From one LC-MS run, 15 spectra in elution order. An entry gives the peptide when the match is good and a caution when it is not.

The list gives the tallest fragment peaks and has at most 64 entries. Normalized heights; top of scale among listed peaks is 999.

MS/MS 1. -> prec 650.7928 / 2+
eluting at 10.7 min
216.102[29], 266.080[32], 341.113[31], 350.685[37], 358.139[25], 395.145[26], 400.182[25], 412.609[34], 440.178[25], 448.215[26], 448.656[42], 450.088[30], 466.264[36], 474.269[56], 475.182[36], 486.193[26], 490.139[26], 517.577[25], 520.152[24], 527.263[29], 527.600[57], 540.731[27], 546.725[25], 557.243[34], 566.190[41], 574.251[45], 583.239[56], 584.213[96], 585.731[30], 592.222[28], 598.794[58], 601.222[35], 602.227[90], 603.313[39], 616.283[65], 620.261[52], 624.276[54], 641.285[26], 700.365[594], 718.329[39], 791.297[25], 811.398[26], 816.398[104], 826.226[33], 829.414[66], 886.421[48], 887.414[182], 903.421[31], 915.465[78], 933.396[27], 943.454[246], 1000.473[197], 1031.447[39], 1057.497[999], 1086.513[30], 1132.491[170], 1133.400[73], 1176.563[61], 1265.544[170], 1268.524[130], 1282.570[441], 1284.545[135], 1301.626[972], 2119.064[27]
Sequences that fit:
1) NQ(+0.98)GGGGEPEGELR: likely
2) N(+0.98)QGGGGEPEGELR: unlikely
The peaks do not settle the modification site.
Observed mass: 1299.571 Da
Fragment annotation (best match): 1057.497 = y11 | 700.365 = y6 | 943.454 = y9 | 1000.473 = y10 | 829.414 = y7 | 474.269 = y4 | 886.421 = y8 | 603.313 = y5 | 350.685 = y6^2+ | 601.222 = b7 | 341.113 = b4-17 | 216.102 = a2 | 811.398 = y7-18 | 358.139 = b4

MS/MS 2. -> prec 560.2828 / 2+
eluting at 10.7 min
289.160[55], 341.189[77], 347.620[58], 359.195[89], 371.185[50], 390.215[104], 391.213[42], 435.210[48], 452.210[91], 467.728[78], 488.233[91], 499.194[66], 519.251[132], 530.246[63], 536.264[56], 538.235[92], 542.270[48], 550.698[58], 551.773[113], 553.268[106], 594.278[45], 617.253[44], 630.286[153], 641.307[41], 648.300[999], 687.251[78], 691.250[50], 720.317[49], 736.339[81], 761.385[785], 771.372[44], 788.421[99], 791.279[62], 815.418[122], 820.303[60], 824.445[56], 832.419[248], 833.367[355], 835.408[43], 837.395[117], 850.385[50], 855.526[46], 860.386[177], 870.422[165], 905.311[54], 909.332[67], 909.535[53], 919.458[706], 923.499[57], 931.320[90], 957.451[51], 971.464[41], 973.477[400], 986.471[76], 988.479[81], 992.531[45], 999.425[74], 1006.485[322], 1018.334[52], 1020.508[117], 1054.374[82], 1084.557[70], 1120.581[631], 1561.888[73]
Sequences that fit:
1) LSSAIQ(+0.98)ETGGR: probable
Chemical formula: C45H78N14O19
Backbone bonds with an ion: 8 of 10
Observed mass: 1118.551 Da
Stretches of unproven order: G9-R11
Fragment annotation: 648.300 = y6 | 761.385 = y7 | 919.458 = y9 | 1006.485 = y10 | 832.419 = y8 | 870.422 = b9-18 | 630.286 = y6-18 | 519.251 = y5 | 551.773 = precursor-17^2+ | 390.215 = y4 | 359.195 = b4 | 988.479 = y10-18 | 341.189 = b4-18 | 289.160 = y3

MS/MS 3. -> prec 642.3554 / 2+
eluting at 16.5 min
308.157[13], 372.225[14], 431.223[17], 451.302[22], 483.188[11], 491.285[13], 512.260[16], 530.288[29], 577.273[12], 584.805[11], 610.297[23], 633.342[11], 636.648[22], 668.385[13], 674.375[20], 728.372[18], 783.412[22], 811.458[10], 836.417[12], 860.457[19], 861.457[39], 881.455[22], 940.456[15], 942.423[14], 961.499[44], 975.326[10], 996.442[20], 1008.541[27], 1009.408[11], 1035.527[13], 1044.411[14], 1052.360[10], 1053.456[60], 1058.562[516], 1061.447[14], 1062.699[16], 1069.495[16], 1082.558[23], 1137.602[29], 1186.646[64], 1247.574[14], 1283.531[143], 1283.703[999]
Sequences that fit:
1) PKPTWGEVIEK: confident
Chemical formula: C60H94N14O17
Backbone bonds with an ion: 7 of 10
Protein: NADH dehydrogenase (AM587_10008557, W2GI46)
Position in protein: 45-55
Observed mass: 1282.696 Da
Stretches of unproven order: G6-I9
Fragment annotation: 1283.703 = precursor | 1058.562 = y9 | 1186.646 = y10 | 961.499 = y8 | 1137.602 = b10 | 1008.541 = b9 | 674.375 = y6 | 860.457 = y7 | 633.342 = precursor-18^2+

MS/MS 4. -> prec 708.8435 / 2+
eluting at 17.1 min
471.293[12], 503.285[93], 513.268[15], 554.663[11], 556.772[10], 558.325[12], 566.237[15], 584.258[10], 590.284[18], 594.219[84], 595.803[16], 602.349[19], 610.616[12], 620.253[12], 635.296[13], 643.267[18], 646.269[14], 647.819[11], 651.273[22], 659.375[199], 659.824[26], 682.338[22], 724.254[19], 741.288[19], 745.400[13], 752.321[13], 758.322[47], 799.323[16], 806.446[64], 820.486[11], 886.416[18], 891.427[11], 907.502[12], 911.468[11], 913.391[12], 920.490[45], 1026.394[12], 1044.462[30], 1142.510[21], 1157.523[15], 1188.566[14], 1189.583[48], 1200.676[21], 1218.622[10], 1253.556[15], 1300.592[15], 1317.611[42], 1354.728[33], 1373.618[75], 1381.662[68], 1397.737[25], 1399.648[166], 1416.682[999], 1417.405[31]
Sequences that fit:
1) VED(-18.01)GNNFGVEVQK: likely
2) VE(-18.01)DGNNFGVEVQK: unlikely
The peaks do not settle the modification site.
Protein: 13 kDa ribonucleoprotein-associated protein (AM587_10015223, W2H673)
Position in protein: 95-107
Observed mass: 1415.672 Da
Fragment annotation (best match): 1416.682 = precursor | 659.375 = y6 | 503.285 = y4 | 594.219 = b6-17 | 806.446 = y7 | 758.322 = b7 | 920.490 = y8 | 1317.611 = y12 | 1142.510 = b11 | 602.349 = y5 | 741.288 = b7-17 | 1253.556 = b12-17 | 1300.592 = y12-17 | 1188.566 = y11

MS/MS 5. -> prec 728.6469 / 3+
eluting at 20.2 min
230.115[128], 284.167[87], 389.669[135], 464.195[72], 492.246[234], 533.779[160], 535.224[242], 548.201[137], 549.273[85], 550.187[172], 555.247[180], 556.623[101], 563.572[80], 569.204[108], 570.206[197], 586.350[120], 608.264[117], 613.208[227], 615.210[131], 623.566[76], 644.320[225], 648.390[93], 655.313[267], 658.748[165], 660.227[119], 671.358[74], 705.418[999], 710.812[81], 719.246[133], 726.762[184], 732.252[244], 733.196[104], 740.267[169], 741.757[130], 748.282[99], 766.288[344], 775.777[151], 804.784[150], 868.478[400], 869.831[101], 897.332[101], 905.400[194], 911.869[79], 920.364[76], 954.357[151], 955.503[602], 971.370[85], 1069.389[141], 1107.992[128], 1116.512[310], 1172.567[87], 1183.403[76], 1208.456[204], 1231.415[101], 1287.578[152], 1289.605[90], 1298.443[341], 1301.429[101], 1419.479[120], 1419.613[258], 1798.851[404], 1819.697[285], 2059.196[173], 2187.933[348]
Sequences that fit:
1) DPHNAAC(+57.02)MN(+0.98)GC(+57.02)SYGSLTVTK: confident
Chemical formula: C88H138N26O33S3
Backbone bonds with an ion: 10 of 19
Observed mass: 2182.919 Da
Stretches of unproven order: D1-N4, A6-C7, S15-K20
Fragment annotation: 705.418 = y7 | 955.503 = y9 | 868.478 = y8 | 766.288 = b7 | 1298.443 = b12-18 | 1819.697 = b17-18 | 535.224 = b5 | 740.267 = b13^2+ | 1287.578 = y12 | 1069.389 = b10 | 615.210 = b11^2+ | 897.332 = b8 | 748.282 = b7-18 | 648.390 = y6 | 1172.567 = y11 | 549.273 = y10-18^2+ | 464.195 = b4

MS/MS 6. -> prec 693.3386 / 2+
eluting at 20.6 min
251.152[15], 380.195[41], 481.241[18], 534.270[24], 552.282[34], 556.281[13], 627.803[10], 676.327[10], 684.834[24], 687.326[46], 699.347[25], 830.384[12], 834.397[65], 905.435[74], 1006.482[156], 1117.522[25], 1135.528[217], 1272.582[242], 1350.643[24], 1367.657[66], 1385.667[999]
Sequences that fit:
1) LHETAFMGN(-17.03)GLGR: likely
Observed mass: 1384.663 Da
Fragment annotation: 1385.667 = precursor | 1272.582 = y12 | 1135.528 = y11 | 1006.482 = y10 | 905.435 = y9 | 834.397 = y8 | 687.326 = y7 | 380.195 = b3 | 552.282 = b5 | 1117.522 = y11-18 | 699.347 = b6 | 684.834 = precursor-17^2+ | 534.270 = b5-18 | 481.241 = b4 | 251.152 = b2 | 556.281 = y6 | 830.384 = b7

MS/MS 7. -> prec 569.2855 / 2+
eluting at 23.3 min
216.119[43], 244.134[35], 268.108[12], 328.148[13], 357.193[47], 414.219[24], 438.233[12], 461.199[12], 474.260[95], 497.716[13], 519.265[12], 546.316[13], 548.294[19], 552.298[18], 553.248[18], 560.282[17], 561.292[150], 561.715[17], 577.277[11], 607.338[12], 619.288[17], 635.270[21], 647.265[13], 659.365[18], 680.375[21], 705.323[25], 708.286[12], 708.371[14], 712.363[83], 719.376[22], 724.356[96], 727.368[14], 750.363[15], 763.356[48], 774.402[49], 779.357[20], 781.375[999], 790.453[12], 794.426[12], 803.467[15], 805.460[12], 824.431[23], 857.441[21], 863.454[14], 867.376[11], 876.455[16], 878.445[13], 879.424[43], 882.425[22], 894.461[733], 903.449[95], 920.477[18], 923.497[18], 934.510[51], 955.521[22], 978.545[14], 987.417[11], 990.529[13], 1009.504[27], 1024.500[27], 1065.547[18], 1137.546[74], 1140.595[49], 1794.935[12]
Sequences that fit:
1) GWLGYSPETK: confident
Chemical formula: C53H76N12O16
Backbone bonds with an ion: 5 of 9
Observed mass: 1136.556 Da
Stretches of unproven order: G1-W2, P7-K10
Fragment annotation: 781.375 = y7 | 894.461 = y8 | 561.292 = y5 | 724.356 = y6 | 474.260 = y4 | 763.356 = y7-18 | 357.193 = b3 | 414.219 = b4 | 560.282 = precursor-18^2+ | 876.455 = y8-18 | 577.277 = b5

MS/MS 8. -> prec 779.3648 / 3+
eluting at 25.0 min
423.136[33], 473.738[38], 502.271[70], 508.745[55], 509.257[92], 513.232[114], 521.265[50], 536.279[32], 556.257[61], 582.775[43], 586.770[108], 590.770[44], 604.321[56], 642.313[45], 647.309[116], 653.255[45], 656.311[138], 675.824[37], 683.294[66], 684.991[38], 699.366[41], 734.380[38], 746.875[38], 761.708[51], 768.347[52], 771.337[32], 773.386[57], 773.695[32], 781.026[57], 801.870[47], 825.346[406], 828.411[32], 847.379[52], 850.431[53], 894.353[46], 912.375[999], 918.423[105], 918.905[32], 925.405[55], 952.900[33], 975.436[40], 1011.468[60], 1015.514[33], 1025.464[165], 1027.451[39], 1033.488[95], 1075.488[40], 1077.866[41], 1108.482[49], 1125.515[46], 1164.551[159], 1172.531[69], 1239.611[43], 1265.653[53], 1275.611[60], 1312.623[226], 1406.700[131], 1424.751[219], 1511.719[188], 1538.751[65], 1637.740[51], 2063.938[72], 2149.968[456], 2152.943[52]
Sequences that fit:
1) SVSINPHNPSMFISGSC(+57.02)DSTAK: confident
Chemical formula: C97H154N28O35S2
Backbone bonds with an ion: 11 of 21
Observed mass: 2335.073 Da
Stretches of unproven order: S1-V2, S3-I4, P6-P9, G15-S16, D18-K22
Fragment annotation: 912.375 = y9 | 2149.968 = y20 | 825.346 = y8 | 1511.719 = b14 | 1025.464 = y10 | 1164.551 = b11 | 656.311 = b12^2+ | 1406.700 = b13-18 | 647.309 = b12-18^2+ | 513.232 = y10^2+ | 586.770 = y11^2+ | 918.423 = y17^2+ | 1033.488 = b10 | 1172.531 = y11 | 508.745 = b10-17^2+ | 521.265 = y5 | 894.353 = y9-18 | 582.775 = b11^2+ | 975.436 = y18^2+ | 1075.488 = y20^2+ | 473.738 = b9^2+ | 1015.514 = b10-18 | 773.695 = precursor-17^3+ | 828.411 = b16^2+

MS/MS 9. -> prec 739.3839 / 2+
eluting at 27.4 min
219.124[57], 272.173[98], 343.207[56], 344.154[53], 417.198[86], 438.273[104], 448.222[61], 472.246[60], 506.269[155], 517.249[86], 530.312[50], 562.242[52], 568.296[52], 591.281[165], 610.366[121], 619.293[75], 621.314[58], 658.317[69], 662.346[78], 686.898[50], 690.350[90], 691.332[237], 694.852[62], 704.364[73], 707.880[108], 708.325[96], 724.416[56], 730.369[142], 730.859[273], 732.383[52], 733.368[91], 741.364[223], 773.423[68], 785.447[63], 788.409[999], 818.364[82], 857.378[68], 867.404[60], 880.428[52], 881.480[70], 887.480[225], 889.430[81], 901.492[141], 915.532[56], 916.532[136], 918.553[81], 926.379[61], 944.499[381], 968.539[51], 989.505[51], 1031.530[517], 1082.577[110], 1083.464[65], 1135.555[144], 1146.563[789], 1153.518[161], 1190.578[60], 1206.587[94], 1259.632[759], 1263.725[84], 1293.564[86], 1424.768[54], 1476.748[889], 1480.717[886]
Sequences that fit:
1) AFIDSGVGM(+15.99)QLAPR: confident
Chemical formula: C64H104N18O20S
Backbone bonds with an ion: 8 of 13
Protein: Glycerol-3-phosphate dehydrogenase (AM587_10005591, W2GX94)
Position in protein: 570-583
Observed mass: 1476.753 Da
Stretches of unproven order: A1-F2, G8-L11, P13-R14
Fragment annotation: 788.409 = y7 | 1146.563 = y11 | 1259.632 = y12 | 1031.530 = y10 | 944.499 = y9 | 730.859 = precursor-17^2+ | 887.480 = y8 | 591.281 = b6 | 1135.555 = b11 | 730.369 = precursor-18^2+ | 272.173 = y2 | 1206.587 = b12 | 690.350 = b7 | 694.852 = y13-18^2+ | 621.314 = y12-18^2+ | 724.416 = y7-64 | 343.207 = y3

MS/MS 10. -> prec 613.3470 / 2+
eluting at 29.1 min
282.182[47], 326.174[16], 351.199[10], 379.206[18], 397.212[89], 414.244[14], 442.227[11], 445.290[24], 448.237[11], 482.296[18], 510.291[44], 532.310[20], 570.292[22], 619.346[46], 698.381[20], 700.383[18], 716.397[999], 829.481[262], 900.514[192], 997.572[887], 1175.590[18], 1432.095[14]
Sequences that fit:
1) N(+0.98)LPALPSSGLGAK: probable
Chemical formula: C54H92N14O18
Backbone bonds with an ion: 6 of 12
Observed mass: 1224.679 Da
Stretches of unproven order: N1-L2, S8-K13
Fragment annotation: 716.397 = y8 | 997.572 = y11 | 829.481 = y9 | 900.514 = y10 | 397.212 = b4 | 282.182 = internal-LPA | 619.346 = y7 | 510.291 = b5 | 532.310 = y6 | 698.381 = y8-18 | 482.296 = a5 | 326.174 = b3

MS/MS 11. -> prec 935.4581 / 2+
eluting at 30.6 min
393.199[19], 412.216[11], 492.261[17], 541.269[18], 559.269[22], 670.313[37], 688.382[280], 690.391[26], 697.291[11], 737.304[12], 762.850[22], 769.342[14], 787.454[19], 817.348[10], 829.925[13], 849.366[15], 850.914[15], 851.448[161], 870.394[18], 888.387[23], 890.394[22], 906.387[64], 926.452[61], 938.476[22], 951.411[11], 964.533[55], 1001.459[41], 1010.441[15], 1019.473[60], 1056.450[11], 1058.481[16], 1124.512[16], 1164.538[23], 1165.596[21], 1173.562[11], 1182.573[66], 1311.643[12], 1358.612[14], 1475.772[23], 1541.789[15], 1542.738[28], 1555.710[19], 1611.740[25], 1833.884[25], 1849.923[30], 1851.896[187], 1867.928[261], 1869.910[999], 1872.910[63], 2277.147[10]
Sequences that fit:
1) GLGTTEEW(+31.99)IYPVVM(+15.99)AR: possible
Observed mass: 1868.902 Da
Fragment annotation: 1869.910 = precursor | 688.382 = y6 | 851.448 = y7 | 906.387 = b8 | 926.452 = precursor-18^2+ | 1019.473 = b9 | 964.533 = y8 | 1001.459 = b9-18 | 670.313 = b7-18 | 559.269 = b6 | 787.454 = y7-64 | 541.269 = b6-18 | 492.261 = y4 | 1311.643 = y10 | 412.216 = b5-18

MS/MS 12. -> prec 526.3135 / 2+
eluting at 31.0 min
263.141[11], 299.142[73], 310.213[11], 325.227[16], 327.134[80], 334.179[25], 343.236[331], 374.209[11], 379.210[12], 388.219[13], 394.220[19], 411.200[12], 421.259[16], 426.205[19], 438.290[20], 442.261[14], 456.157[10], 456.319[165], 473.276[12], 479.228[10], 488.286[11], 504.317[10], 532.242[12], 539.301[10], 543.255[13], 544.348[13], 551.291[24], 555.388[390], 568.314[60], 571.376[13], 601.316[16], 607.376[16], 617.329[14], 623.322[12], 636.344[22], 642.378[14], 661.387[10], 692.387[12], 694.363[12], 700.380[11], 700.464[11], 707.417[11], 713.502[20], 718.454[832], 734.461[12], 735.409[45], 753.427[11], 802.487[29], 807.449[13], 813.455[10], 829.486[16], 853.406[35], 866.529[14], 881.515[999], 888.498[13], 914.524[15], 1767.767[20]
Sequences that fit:
1) GLYYVLPVK: confident
Chemical formula: C53H82N10O12
Backbone bonds with an ion: 5 of 8
Observed mass: 1050.612 Da
Stretches of unproven order: G1-L2, P7-K9
Fragment annotation: 881.515 = y7 | 718.454 = y6 | 555.388 = y5 | 343.236 = y3 | 456.319 = y4 | 327.134 = internal-YY | 299.142 = internal-YY-28 | 334.179 = b3 | 426.205 = internal-YYV | 325.227 = y3-18 | 473.276 = internal-YVLP | 310.213 = internal-VLP | 263.141 = internal-YV | 479.228 = b4-18

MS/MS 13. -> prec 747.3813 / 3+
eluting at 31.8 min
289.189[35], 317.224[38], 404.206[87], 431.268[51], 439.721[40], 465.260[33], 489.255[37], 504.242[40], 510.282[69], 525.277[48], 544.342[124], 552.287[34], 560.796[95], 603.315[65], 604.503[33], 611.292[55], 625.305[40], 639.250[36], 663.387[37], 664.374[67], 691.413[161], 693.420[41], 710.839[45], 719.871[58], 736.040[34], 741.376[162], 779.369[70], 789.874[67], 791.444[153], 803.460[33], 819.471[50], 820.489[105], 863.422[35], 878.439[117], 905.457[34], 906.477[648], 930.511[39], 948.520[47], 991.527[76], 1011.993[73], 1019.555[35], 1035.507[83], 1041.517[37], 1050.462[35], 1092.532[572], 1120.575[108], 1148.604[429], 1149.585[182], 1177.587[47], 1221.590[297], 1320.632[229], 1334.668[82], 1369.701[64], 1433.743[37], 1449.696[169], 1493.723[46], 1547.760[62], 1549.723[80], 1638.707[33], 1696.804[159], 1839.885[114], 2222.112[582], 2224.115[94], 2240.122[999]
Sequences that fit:
1) GLPPPEPAFIHNYVFDRN(+0.98)R: unlikely
2) GLPPPEPAFIHN(+0.98)YVFDRNR: unlikely
The peaks do not settle the modification site.
Observed mass: 2239.122 Da
Fragment annotation (best match): 906.477 = b9 | 1221.590 = y9 | 741.376 = y11^2+ | 1120.575 = precursor^2+ | 404.206 = y6^2+ | 1035.507 = y17^2+ | 1334.668 = y10 | 611.292 = y9^2+ | 1433.743 = b13 | 1019.555 = b10

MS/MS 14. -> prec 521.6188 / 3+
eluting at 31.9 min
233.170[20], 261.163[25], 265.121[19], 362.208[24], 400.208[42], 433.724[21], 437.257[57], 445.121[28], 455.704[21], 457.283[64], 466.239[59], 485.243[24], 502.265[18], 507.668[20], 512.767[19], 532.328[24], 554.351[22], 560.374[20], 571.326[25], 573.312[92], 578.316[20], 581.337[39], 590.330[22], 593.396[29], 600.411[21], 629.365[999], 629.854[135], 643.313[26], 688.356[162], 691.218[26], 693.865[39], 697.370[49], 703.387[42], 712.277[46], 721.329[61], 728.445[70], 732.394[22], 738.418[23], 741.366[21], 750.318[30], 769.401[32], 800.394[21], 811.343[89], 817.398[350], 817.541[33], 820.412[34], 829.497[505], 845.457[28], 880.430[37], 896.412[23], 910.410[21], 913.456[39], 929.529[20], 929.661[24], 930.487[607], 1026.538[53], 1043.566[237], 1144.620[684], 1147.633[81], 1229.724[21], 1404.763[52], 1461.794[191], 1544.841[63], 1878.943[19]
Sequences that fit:
1) TGFITILQ(+0.98)NHYVR: confident
Chemical formula: C72H111N19O20
Backbone bonds with an ion: 9 of 12
Observed mass: 1561.835 Da
Stretches of unproven order: N9-H10, Y11-R13
Fragment annotation: 629.365 = y10^2+ | 1144.620 = y9 | 930.487 = y7 | 817.398 = y6 | 1043.566 = y8 | 1461.794 = y12 | 688.356 = y5 | 728.445 = b7-18 | 437.257 = y3 | 1026.538 = y8-17 | 1404.763 = y11 | 913.456 = y7-17 | 261.163 = internal-FI | 362.208 = internal-FIT | 502.265 = b5-18

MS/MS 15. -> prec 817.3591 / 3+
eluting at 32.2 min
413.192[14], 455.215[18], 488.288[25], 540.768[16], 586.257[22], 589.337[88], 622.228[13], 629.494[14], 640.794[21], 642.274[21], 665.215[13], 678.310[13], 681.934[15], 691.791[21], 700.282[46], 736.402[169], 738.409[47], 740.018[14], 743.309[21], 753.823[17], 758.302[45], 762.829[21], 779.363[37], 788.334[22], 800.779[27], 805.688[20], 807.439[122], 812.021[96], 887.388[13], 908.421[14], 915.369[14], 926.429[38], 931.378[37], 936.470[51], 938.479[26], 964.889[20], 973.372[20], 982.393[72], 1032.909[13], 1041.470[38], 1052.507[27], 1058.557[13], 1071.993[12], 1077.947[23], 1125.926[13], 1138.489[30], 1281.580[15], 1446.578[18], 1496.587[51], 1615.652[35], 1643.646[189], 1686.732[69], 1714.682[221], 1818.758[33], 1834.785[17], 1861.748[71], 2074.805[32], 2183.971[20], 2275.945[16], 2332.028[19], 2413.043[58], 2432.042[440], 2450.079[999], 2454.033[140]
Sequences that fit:
1) GSKDE(+14.02)FTFDENDDEAFTEALR: possible
2) GSKD(+14.02)EFTFDENDDEAFTEALR: unlikely
3) GSK(+14.02)DEFTFDENDDEAFTEALR: unlikely
The peaks do not settle the modification site.
Observed mass: 2449.055 Da
Fragment annotation (best match): 2450.079 = precursor | 1714.682 = b15 | 1643.646 = b14 | 736.402 = y6 | 807.439 = y7 | 589.337 = y5 | 1861.748 = b16 | 936.470 = y8 | 1496.587 = b13-18 | 700.282 = b12^2+ | 926.429 = b8 | 1041.470 = b9 | 779.363 = b7 | 931.378 = b16^2+ | 1615.652 = a14 | 2074.805 = b18-17 | 1138.489 = b20^2+ | 488.288 = y4 | 762.829 = y13^2+ | 640.794 = y11^2+ | 973.372 = b17-17^2+ | 753.823 = y13-18^2+ | 2275.945 = b20 | 908.421 = b8-18 | 678.310 = b6

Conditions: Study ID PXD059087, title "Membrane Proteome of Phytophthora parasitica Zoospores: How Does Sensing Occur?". The sample analysed here came from Phytophthora nicotianae. Flagella and cell bodies separated, membrane proteins enriched (Mem-PER kit), SDS-PAGE gel bands trypsin-digested, C18 desalted; nanoElute C18 Aurora column, timsTOF Pro, positive DDA-PASEF, PEAKS label-free quantification. Recorded for this sample: material: zoospore flagella membrane fraction; time: zoospore stage; medium: V8 liquid medium, then 2% water agar for 7 days, zoospores released in water; extract: membrane-enriched (Mem-PER), SDS-PAGE gel band in-gel tryptic digest. enzyme=trypsin. MS instrument: timsTOF Pro.